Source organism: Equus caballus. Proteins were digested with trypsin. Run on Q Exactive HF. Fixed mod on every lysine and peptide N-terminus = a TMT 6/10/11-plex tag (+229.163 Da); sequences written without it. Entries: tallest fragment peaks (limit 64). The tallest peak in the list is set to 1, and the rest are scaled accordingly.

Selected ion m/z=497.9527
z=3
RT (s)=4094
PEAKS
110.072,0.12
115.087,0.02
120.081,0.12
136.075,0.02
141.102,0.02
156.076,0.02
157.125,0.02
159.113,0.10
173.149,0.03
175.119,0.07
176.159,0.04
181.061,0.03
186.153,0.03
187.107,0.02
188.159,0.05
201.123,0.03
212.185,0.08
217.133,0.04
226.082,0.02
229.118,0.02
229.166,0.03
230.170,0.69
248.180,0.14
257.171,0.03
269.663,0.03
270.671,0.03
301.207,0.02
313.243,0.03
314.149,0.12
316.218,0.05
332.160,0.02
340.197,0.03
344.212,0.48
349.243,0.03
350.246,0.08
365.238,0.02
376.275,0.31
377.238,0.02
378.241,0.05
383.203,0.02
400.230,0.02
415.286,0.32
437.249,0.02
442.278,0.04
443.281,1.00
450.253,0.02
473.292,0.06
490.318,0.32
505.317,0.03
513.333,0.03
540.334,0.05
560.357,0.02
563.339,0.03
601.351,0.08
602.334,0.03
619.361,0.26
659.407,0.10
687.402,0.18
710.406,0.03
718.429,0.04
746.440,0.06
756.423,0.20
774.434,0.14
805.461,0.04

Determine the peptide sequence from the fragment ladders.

From precursor m/z 497.9527 and charge 3+, the neutral mass comes to 1490.836 Da.

The y series is read from the C-terminus and starts from water plus a proton (19.018):
y1 376.275: +357.257 = K(+229.16)
y2 490.318: +114.043 = N
y3 619.361: +129.043 = E
y4 718.429: +99.068 = V
y5 805.461: +87.032 = S
What remains between the final y ion and the whole peptide (MH+)? 686.38 = a gap (residues unknown)

The b ions, taken from the N-terminus, build up from a proton (1.007):
b1 344.212: +343.205 = N with the terminal +229.16
b2 443.281: +99.069 = V
b3 540.334: +97.053 = P
b4 687.402: +147.068 = F
b5 774.434: +87.032 = S

The matching sequence is NVPFSVENK, which has a calculated mass of 1490.850 Da.

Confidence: 99%
Ions assigned: immonium F at 120.081 | int SV-28 at 159.113 | int SV at 187.107 | int VE-28 at 201.123 | int VE at 229.118 | tag ion at 230.170 | int PFS-18 at 314.149 | a1 at 316.218 | int PFS at 332.160 | b1 at 344.212 | y1 at 376.275 | a2 at 415.286 | b2 at 443.281 | y2-17 at 473.292 | y2 at 490.318 | b3 at 540.334 | y3-18 at 601.351 | y3-17 at 602.334 | y3 at 619.361 | a4 at 659.407 | b4 at 687.402 | y4 at 718.429 | a5 at 746.440 | b5-18 at 756.423 | b5 at 774.434 | y5 at 805.461